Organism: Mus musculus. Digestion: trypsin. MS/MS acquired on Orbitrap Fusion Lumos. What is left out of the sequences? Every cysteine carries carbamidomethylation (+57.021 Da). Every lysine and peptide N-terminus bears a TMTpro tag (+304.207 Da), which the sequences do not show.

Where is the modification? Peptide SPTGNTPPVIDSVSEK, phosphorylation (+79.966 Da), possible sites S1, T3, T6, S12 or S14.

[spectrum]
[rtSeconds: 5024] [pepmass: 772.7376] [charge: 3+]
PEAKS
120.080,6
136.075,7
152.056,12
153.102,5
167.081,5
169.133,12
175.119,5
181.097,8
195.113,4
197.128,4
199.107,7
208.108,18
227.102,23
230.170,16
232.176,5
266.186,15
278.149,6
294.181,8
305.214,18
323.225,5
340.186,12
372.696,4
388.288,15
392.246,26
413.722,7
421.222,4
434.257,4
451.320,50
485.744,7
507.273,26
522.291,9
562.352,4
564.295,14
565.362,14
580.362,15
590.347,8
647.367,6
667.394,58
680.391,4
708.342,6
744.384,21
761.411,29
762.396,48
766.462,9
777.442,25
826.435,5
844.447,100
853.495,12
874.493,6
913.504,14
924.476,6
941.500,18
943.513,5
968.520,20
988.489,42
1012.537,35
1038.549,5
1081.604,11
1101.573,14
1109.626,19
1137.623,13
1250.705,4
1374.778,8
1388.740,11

b3 at 590.347, b4 at 647.367 and b5 at 761.411 can be matched with the modification on T6, but not with it on T3. The ion evidence from b1 at 392.246, b3 at 590.347 and b5 at 761.411 matches a modified T6 and not a modification on S1. For y5 at 853.495, y6 at 968.520 and y7 at 1081.604, T6 gives a match and placement on S12 gives none. The site is T6: SPTGNT(ph)PPVIDSVSEK.

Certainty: 0.99
Fragment annotation: 451.320 = y1, 580.362 = y2, 667.394 = y3, 766.462 = y4, 853.495 = y5, 968.520 = y6, 1081.604 = y7, 1374.778 = y10, 392.246 = b1, 590.347 = b3, 647.367 = b4, 761.411 = b5, 744.384 = b5-NH3, 844.447 = b6-H3PO4, 941.500 = b7-H3PO4, 1038.549 = b8-H3PO4, 1137.623 = b9-H3PO4, 1250.705 = b10-H3PO4, 562.352 = a3, 169.133 = int. PV-CO, 181.097 = int. PT-H2O, 195.113 = int. PP, 197.128 = int. PV, 199.107 = int. PT, 294.181 = int. PPV, 522.291 = int. PPVID, 305.214 = cleaved tag